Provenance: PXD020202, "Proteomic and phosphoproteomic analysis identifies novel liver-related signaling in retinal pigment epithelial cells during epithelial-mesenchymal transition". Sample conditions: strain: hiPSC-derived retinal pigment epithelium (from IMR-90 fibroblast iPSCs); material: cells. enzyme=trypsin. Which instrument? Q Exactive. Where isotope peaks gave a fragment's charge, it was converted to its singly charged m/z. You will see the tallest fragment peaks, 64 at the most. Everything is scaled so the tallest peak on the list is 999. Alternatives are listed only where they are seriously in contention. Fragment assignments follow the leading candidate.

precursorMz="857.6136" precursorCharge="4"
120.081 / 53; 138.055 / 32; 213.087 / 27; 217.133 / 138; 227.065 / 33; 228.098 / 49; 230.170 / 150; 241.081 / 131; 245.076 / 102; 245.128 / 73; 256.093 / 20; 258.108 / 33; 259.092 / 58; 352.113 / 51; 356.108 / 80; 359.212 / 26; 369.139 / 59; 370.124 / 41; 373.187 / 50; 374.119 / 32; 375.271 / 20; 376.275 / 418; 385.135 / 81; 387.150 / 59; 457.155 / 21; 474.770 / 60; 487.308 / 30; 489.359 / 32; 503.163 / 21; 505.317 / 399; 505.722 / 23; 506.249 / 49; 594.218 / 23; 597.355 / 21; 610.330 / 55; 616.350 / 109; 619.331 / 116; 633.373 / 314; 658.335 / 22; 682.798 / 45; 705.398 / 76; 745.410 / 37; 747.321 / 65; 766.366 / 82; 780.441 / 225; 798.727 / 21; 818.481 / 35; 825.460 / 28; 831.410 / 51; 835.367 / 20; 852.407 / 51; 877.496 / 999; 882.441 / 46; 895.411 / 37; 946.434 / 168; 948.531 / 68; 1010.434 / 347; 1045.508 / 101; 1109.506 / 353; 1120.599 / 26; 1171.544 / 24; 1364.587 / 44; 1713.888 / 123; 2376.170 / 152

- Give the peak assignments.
  376.28,y1 +K[TMT6plex]
505.32,y2 +E
633.37,y3 +Q
780.44,y4 +F
877.50,y5 +P
948.53,y6 +A
474.77,y6++
359.21,b1 +[TMT6plex]-E
506.25,b2 +M[Oxidation]
619.33,b3 +L
766.37,b4 +M[Oxidation]
895.41,b5 +E
1010.43,b6 +D
1109.51,b7 +V
487.31,y2-H2O
616.35,y3-NH3
831.41,b5-CH4SO
946.43,b6-CH4SO
1045.51,b7-CH4SO
1364.59,b10-H3PO4
217.13,PF-CO internal
227.07,ED-H2O internal
241.08,EE-H2O internal
245.08,ED internal
245.13,PF internal
258.11,EQ internal
259.09,EE internal
356.11,EED-H2O internal
369.14,EEQ-H2O internal
373.19,PFQ internal
374.12,EED internal
387.15,EEQ internal
503.16,EEED internal
120.08,immonium F
230.17,tag ion

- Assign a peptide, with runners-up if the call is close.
  - [TMT6plex]-EM[Oxidation]LM[Oxidation]EDVGS[Phospho]EEEQEEEDEAPFQEK[TMT6plex], firm